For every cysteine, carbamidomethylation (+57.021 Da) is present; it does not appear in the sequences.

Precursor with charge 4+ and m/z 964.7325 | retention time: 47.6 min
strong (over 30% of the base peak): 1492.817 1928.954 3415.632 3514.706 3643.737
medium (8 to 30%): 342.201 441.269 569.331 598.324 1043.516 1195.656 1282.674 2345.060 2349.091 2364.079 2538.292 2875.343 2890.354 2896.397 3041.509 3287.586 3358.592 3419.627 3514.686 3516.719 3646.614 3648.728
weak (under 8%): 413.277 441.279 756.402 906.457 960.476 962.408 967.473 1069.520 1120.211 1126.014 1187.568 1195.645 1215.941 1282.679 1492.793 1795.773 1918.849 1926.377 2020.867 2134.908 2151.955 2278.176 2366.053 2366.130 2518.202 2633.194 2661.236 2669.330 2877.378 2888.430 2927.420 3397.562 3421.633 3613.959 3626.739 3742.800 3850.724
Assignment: LVEVGACSIEEMPYREGESNIPISPTQINLASSHK
Assignment confidence: very likely
Also possible: none in contention
PTMs: only the fixed ones; Elemental formula: C165H267N45O57S2; Monoisotopic mass: 3854.8819 Da; Error: +4.9 ppm; Explained intensity: 59%; Bonds covered: 15 of 34; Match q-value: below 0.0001; Organism: Chryseobacterium nematophagum; Residues the ladder does not order: C7-I9, P13-Y14, R15-N20, P22-I23, P25-I28, N29-K35
Annotated peaks: 756.402 -> y7, 1195.645 -> y11, 598.324 -> y11++, 1282.674 -> y12, 1492.817 -> y14, 2278.176 -> y21, 2538.292 -> y23, 2669.330 -> y24, 2927.420 -> y26, 3287.586 -> y29, 3358.592 -> y30, 1120.211 -> y30+++, 3415.632 -> y31, 3514.686 -> y32, 3643.737 -> y33, 3742.800 -> y34, 342.201 -> b3, 441.269 -> b4, 569.331 -> b6, 1187.568 -> b11, 1126.014 -> b20++, 2364.079 -> b21, 2661.236 -> b24, 3397.562 -> y31-H2O, 3626.739 -> y33-NH3, 413.277 -> a4, 960.476 -> p-NH3++++

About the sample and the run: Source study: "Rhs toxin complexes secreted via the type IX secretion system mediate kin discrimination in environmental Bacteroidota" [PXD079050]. In terms of species, the sample is from Chryseobacterium nematophagum. Conditions of this sample: material: culture supernatant (secreted proteins); genotype: wild type; time: overnight culture; extract: TCA precipitation. Proteins were proteolysed with trypsin. Measurements were performed with timsTOF HT as the instrument.